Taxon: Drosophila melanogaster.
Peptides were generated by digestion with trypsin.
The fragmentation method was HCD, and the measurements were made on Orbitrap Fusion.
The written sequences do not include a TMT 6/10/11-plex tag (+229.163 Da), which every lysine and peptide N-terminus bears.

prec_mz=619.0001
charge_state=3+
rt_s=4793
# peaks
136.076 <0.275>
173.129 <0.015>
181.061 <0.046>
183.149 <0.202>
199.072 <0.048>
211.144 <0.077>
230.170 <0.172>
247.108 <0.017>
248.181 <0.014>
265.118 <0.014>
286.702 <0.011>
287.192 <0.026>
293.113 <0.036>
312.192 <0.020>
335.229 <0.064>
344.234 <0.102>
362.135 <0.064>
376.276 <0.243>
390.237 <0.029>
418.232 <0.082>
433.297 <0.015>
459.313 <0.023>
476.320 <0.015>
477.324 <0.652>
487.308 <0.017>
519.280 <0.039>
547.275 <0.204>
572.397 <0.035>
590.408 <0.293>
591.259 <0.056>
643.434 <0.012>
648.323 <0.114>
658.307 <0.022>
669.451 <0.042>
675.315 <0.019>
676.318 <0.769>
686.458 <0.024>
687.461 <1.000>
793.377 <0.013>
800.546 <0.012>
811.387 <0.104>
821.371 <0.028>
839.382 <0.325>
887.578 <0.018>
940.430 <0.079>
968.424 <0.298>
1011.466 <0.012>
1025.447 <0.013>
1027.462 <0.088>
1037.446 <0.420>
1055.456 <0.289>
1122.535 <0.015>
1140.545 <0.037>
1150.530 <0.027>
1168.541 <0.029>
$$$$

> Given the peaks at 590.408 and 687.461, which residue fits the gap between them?
They sit 97.053 apart, and that matches proline (P) (residue mass 97.053).

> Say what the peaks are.
376.276: y1, 477.324: y2, 590.408: y3, 687.461: y4, 344.234: y4(2+), 800.546: y5, 887.578: y6, 287.192: b1, 418.232: b2, 547.275: b3, 676.318: b4, 839.382: b5, 968.424: b6, 1055.456: b7, 1168.541: b8, 459.313: y2-H2O, 572.397: y3-H2O, 286.702: y3-H2O(2+), 669.451: y4-H2O, 335.229: y4-H2O(2+), 658.307: b4-H2O, 821.371: b5-H2O, 1037.446: b7-H2O, 1150.530: b8-H2O, 390.237: a2, 519.280: a3, 648.323: a4, 811.387: a5, 940.430: a6, 1027.462: a7, 1140.545: a8, 183.149: LP-CO internal, 211.144: LP internal, 265.118: EY-CO internal, 293.113: EY internal, 312.192: PLT internal, 136.076: Y immonium, 230.170: whole tag

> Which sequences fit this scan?
GMEEYESLPLTK, 0.99

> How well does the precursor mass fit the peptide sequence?
Calculation gives m/z 619.0023, hence an error of -3.5 ppm.

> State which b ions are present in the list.
b1, b2, b3, b4, b5, b6, b7 and b8.